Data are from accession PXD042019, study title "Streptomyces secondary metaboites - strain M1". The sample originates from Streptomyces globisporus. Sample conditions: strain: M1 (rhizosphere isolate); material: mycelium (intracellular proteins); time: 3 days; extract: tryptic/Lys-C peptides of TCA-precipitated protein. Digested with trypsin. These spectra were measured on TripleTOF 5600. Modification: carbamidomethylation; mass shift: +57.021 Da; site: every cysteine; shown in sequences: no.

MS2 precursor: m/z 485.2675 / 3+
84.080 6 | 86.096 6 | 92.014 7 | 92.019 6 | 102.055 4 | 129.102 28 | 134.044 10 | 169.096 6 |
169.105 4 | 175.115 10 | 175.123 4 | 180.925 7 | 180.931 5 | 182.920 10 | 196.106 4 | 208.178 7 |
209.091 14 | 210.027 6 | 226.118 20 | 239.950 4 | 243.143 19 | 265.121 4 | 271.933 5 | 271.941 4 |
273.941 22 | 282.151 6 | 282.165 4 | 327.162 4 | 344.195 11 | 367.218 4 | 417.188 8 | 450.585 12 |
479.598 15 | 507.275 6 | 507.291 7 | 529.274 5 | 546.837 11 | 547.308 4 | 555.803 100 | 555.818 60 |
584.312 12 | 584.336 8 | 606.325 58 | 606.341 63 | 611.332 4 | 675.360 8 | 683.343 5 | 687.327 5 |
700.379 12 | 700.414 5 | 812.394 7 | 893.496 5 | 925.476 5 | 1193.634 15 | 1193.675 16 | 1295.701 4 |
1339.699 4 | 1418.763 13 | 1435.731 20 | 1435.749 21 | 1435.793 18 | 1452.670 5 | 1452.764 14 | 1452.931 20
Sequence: NKTPALEGSPQRR
Probability: 90%
Other candidates: none
Mods: none; Error: +0.7 ppm; Explained intensity: 36%; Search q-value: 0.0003; Source protein: Small ribosomal subunit protein uS12 (rpsL, A0A2U8NN25); Position in protein: 19-31; Species: Streptomyces globisporus; Order taken from the database: N1-K2, A5-E7, G8-R12
What each peak is: 84.08 imm. K-NH3; 86.10 imm. L/I; 102.06 imm. E; 175.12 y1; 226.12 b2-NH3; 243.14 b2; 327.16 b3-NH3; 344.20 b3; 479.60 precursor-NH3(3+); 507.28 y9(2+); 555.80 y10(2+); 606.33 y11(2+); 683.34 y6-NH3; 700.38 y6; 812.39 y7-NH3; 925.48 y8-NH3; 1193.63 y11-H2O